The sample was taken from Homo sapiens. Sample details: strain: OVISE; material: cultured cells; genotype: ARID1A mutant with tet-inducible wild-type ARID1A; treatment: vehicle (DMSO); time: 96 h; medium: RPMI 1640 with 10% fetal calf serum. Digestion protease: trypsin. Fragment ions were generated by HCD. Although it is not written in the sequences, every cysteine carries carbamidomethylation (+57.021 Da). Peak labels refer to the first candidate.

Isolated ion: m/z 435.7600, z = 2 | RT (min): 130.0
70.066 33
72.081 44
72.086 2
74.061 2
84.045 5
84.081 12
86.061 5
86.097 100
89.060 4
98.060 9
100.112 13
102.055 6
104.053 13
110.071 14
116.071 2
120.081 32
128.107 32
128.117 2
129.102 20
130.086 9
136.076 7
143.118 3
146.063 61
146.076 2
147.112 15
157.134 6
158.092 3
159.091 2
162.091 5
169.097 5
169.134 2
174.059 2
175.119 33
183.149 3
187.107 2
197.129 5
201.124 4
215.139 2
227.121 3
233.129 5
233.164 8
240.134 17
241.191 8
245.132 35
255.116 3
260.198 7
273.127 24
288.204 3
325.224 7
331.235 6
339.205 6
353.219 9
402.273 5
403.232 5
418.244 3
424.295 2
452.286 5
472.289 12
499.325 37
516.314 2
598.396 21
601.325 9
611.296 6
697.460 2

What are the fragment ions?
{"y1": 147.11, "y2": 260.20, "y3": 331.24, "y4": 402.27, "y5": 499.33, "y6": 598.40, "y7": 697.46, "b1": 174.06, "b2": 273.13, "y1-18": 129.10, "y1-17": 130.09, "b2-18": 255.12, "a1": 146.06, "a2": 245.13, "internal PA": 169.10, "internal VP-28": 169.13, "internal VP": 197.13, "internal PAA": 240.13, "internal VPAA": 339.21, "internal PAAL": 353.22, "immonium P": 70.07, "immonium V": 72.08, "immonium K-17": 84.08, "immonium L/I": 86.10, "immonium M": 104.05}

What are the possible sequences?
[Acetyl]-MVVPAALK
Chance of being right: 0.99